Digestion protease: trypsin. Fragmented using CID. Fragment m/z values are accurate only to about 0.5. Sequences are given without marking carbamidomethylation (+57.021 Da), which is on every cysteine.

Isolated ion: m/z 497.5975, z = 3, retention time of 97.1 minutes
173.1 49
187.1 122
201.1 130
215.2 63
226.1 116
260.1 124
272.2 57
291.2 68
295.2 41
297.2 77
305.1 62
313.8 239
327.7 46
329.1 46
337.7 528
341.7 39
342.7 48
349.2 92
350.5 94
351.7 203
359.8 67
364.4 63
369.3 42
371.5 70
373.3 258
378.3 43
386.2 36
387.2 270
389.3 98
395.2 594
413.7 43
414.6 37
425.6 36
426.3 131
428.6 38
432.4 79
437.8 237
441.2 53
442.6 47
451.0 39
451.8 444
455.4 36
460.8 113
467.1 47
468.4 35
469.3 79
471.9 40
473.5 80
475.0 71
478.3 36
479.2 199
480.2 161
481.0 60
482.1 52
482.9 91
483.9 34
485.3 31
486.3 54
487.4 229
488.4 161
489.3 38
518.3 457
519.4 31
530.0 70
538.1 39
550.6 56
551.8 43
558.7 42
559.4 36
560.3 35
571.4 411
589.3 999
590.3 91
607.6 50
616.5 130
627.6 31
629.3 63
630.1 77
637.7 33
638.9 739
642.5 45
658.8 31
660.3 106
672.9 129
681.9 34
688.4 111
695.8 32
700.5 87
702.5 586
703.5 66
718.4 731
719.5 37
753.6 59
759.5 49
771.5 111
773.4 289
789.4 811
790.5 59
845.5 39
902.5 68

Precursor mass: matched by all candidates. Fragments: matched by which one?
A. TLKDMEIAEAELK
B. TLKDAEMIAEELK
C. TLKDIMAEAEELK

C

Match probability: 0.99
Labelled peaks:
mz,ion
389.3,y3 +ELK
518.3,y4 +E
589.3,y5 +A
718.4,y6 +E
789.4,y7 +A
395.2,y7 2+
460.8,y8 2+ +M
638.9,y11 2+ +KDI
426.3,y11 3+
215.2,b2 +TL
571.4,b5 +KDI
702.5,b6 +M
351.7,b6 2+
773.4,b7 +A
387.2,b7 2+
451.8,b8 2+ +E
487.4,b9 2+ +A
616.5,b11 2+ +EE
672.9,b12 2+ +L
771.5,y7-H2O
187.1,a2
260.1,y2 or y4 2+
519.4,y4 13C
590.3,y5 13C
703.5,b6 13C
719.5,y6 13C
790.5,y7 13C